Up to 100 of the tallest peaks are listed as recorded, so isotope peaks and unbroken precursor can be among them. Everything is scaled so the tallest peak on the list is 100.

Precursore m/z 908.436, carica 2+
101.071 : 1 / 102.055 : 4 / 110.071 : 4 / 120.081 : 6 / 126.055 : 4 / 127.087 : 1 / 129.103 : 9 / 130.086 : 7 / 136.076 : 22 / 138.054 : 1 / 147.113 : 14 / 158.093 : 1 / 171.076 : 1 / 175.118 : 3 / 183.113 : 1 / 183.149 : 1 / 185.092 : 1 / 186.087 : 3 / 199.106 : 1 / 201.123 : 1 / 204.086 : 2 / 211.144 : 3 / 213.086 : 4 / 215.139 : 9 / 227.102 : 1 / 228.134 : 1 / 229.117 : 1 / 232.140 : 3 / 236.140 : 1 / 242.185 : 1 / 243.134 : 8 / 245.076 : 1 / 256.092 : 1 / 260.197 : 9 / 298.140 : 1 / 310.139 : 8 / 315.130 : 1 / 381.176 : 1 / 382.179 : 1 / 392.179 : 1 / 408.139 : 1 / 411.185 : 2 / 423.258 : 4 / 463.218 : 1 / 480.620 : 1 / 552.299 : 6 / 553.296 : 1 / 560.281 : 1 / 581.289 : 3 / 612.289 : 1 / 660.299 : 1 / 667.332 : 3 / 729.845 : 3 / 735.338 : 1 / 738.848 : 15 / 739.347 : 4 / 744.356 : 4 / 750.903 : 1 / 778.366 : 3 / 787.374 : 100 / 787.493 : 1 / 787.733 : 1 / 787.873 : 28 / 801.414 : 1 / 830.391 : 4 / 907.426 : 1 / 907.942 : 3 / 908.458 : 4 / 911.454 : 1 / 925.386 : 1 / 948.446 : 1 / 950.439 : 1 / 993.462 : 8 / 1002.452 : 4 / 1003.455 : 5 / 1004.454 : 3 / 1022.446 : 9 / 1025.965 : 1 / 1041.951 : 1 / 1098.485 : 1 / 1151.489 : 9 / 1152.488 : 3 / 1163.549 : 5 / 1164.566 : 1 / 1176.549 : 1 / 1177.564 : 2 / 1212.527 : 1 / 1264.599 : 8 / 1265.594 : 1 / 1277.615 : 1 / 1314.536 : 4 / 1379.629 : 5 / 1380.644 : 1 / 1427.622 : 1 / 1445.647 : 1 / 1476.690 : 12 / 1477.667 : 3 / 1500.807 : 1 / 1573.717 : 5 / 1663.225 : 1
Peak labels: imm(E) at 102.055; y1-H2O at 129.103; y1-NH3 at 130.086; imm(Y) at 136.076; y1 at 147.113; int. PD-CO at 185.092; int. EP-CO at 199.106; int. PD at 213.086; a2 at 215.139; int. EP at 227.102; y2-H2O at 242.185; b2 at 243.134; int. DE at 245.076; y2 at 260.197; int. PPD at 310.139; int. YDE at 408.139; int. PPDT at 411.185; y3 at 423.258; y4 at 552.299; int. PPDTGL at 581.289; y5 at 667.332; y12-H2O^2 at 729.845; y12^2 at 738.848; y12^2 M+1 at 739.347; y13-H2O^2 at 778.366; y13^2 at 787.374; y13^2 M+1 at 787.873; y6 at 830.391; y7 at 993.462; y9 at 1163.549; y10 at 1264.599; y10 M+1 at 1265.594; y11 at 1379.629; y11 M+1 at 1380.644; y12 at 1476.690; y13 at 1573.717
Leading candidate: IEPPDTGLYYDEYLK
How sure: 99%
Runners-up: none
Modifications: none | Chemical formula: C85H122N16O28 | Bonds covered: 12 of 14 | Organism: Homo sapiens | Measured neutral mass: 1814.857 Da | Order not fixed by the main ion series: I1-E2, G7-L8

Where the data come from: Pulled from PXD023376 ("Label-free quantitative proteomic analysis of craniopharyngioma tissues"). Source organism: Homo sapiens. Recorded for this sample: material: tumor tissue; clinical group: adamantinomatous craniopharyngioma. The proteins were cleaved with trypsin. The instrument was Q Exactive Plus, and the fragmentation method was HCD.